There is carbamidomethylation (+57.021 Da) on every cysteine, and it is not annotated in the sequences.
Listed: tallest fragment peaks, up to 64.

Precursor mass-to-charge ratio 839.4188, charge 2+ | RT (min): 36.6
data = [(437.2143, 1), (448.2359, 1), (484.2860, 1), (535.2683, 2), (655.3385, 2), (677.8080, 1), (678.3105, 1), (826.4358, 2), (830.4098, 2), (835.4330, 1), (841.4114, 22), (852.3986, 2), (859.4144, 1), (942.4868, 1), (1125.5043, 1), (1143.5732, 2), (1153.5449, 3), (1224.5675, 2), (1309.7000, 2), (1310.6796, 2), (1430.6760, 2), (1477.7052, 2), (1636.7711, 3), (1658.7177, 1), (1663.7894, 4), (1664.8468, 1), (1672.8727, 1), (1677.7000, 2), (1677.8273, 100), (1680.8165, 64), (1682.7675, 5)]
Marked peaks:
y(4)	448.2359
b(4)	484.2860
y(5)	535.2683
b(7)	826.4358
p-18^2	830.4098
y(7)	852.3986
b(9)	1143.5732
b(12)	1430.6760
p	1677.8273
Rank 1: VRIDNLDWMSAETK
How sure: 90%
Could also be: nothing close
Modifications: none | Elemental formula: C72H116N20O24S | Precursor mass error: +2.3 ppm | Taxon: Caulobacter vibrioides

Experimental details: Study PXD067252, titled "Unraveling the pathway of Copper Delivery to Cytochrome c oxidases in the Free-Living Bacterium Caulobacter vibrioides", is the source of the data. The origin of the sample is Caulobacter vibrioides NA1000. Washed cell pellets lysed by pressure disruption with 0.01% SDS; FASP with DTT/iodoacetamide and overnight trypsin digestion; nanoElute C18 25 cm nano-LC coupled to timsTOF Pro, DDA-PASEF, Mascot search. Proteolysis was carried out with trypsin. The data come from timsTOF Pro.